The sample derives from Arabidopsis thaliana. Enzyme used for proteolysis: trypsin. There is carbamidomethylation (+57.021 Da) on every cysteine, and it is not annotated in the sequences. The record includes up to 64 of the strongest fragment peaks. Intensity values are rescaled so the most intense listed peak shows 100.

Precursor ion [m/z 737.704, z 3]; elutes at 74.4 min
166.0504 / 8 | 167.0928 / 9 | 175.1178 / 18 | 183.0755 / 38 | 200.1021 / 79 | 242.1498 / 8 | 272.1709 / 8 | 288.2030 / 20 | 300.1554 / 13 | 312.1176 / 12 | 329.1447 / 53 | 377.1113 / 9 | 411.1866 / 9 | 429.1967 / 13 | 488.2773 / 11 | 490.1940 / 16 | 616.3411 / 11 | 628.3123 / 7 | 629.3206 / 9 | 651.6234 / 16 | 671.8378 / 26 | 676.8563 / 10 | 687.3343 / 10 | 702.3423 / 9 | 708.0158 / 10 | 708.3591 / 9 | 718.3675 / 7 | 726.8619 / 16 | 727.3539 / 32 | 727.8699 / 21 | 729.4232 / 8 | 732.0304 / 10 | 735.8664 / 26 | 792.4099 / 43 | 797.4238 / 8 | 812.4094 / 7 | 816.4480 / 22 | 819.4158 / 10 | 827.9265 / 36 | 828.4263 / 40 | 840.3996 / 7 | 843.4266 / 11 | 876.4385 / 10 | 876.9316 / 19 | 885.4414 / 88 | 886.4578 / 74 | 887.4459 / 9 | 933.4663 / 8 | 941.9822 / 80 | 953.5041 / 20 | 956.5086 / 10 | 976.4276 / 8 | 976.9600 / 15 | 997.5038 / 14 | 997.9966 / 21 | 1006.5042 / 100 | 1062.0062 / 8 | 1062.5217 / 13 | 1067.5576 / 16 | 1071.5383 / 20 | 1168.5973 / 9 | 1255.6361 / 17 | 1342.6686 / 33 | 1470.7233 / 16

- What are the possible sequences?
  AQEIDALQSSTNHSLQAELR, probability 0.99

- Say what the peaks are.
    175.1178 y1
  288.2030 y2
  488.2773 y4
  616.3411 y5
  729.4232 y6
  816.4480 y7
  953.5041 y8
  1067.5576 y9
  1168.5973 y10
  1255.6361 y11
  1342.6686 y12
  671.8378 y12²⁺
  1470.7233 y13
  735.8664 y13²⁺
  792.4099 y14²⁺
  827.9265 y15²⁺
  885.4414 y16²⁺
  941.9822 y17²⁺
  1006.5042 y18²⁺
  200.1021 b2
  329.1447 b3
  726.8619 y13-H2O²⁺
  727.3539 y13-NH3²⁺
  819.4158 y15-NH3²⁺
  876.4385 y16-H2O²⁺
  876.9316 y16-NH3²⁺
  933.4663 y17-NH3²⁺
  997.5038 y18-H2O²⁺
  997.9966 y18-NH3²⁺
  183.0755 b2-NH3
  312.1176 b3-NH3
  732.0304 parent-NH3³⁺
  242.1498 internal LQ
  300.1554 internal IDA
  429.1967 internal EIDA
  828.4263 y15²⁺ iso1

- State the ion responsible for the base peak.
  mz=1006.5042; ion=y18²⁺; description=the last 18 residues (EIDALQSSTNHSLQAELR), charge 2+

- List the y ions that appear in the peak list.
  y1, y2, y4, y5, y6, y7, y8, y9, y10, y11, y12, y13, y14, y15, y16, y17 and y18.

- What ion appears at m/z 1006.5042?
  At m/z 1006.5042 the ion is y18²⁺, which denotes the last 18 residues (EIDALQSSTNHSLQAELR), charge 2+.